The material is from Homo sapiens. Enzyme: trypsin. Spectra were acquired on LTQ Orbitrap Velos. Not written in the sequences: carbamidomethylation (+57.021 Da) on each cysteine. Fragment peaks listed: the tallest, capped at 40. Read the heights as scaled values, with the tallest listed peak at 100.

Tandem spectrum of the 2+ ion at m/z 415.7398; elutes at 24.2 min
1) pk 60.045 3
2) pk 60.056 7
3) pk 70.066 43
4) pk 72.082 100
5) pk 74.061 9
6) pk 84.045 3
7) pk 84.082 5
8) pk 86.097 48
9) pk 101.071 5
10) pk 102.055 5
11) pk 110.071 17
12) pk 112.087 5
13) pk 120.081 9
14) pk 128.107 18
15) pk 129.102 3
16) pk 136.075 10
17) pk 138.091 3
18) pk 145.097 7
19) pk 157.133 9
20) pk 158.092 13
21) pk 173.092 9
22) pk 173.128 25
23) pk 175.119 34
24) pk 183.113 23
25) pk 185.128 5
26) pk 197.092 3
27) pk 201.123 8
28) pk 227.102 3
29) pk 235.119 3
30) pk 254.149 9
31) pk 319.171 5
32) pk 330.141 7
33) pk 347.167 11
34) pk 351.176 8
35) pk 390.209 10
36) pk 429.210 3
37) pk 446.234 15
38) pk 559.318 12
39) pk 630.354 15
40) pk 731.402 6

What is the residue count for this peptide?
8 residues in total.

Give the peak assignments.
y_1 +R: 175.12
y_3 +GD: 347.17
y_4 +V: 446.23
y_5 +L: 559.32
y_6 +A: 630.35
y_7 +T: 731.40
b_2 +VT: 201.12
y_1-NH3: 158.09
y_3-NH3: 330.14
y_4-NH3: 429.21
b_2-H2O: 183.11
b_3-H2O: 254.15
a_2: 173.13
int. TA-CO: 145.10
int. AL-CO: 157.13
int. TA: 173.09
int. AL: 185.13
imm V: 72.08
imm T: 74.06
imm L/I: 86.10
imm R-NH3: 112.09

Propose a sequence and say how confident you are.
VTALVGDR
Est. probability: 0.99

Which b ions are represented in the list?
b2.

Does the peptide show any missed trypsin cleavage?
Count: 0.

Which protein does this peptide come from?
Collagen alpha-1(VII) chain (COL7A1, Q02388), residues 844 to 851.

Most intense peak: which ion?
m/z 72.082 is identified as imm V, representing the immonium ion of valine.